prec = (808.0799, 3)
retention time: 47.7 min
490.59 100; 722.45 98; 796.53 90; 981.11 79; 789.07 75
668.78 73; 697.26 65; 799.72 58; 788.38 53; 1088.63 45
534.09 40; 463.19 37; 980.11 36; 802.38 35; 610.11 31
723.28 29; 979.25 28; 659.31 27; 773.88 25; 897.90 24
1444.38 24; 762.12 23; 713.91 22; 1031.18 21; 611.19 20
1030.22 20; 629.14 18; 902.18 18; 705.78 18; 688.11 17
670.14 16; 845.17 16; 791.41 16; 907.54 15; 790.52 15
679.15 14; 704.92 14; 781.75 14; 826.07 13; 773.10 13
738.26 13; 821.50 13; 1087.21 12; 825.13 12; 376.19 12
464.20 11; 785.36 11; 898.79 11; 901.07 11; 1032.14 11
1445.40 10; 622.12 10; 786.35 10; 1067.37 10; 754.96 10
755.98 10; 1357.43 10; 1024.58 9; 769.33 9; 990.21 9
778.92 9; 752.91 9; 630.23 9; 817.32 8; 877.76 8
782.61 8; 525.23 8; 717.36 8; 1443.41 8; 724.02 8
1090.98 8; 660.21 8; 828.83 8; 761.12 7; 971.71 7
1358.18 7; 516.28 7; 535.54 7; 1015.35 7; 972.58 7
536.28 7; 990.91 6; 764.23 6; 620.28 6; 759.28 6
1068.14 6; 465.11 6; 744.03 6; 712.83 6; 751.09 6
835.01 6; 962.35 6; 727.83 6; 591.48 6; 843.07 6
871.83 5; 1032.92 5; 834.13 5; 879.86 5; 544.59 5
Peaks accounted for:
  376.19 y1
  463.19 y2
  464.20 y2 M+1
  610.11 y3
  629.14 b4
  630.23 b4 M+1
  668.78 y11^2
  697.26 y12^2
  722.45 b13^2
  738.26 y4
  761.12 y13^2
  773.10 b6
  799.72 b15^2
  825.13 y5 or y14^2
  897.90 b17-H2O^2 or y16^2
  962.35 y7-NH3
  979.25 y7
  980.11 b18^2
  1030.22 b8
  1087.21 b9
  1443.41 b13
Peptide matches: {"(+229.16)-ASLQSGQEGPGDSPGSQFSK(+229.16)": "confident"}
Molecular formula: C97[13C]8H166N26[15N]2O37 | Theoretical neutral mass: 2421.2178 Da | Error: +0.0 ppm | Bond coverage: 11 of 19 | Protein: Forkhead box protein O1 (Foxo1, Q9R1E0) | Protein's organism: Mus musculus | Order taken from the database: A1-Q4, S5-G6, P10-S13, P14-G15

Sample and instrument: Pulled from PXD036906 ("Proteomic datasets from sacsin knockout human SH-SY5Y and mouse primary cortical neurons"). Taxon: Mus musculus. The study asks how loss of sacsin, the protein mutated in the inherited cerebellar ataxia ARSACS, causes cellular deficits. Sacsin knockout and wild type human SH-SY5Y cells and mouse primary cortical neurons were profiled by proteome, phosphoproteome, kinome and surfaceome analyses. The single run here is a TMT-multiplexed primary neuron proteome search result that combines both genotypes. Digestion of the proteins employed trypsin. Dissociation method: CID. MS2 resolution: low (0.5 m/z tolerance).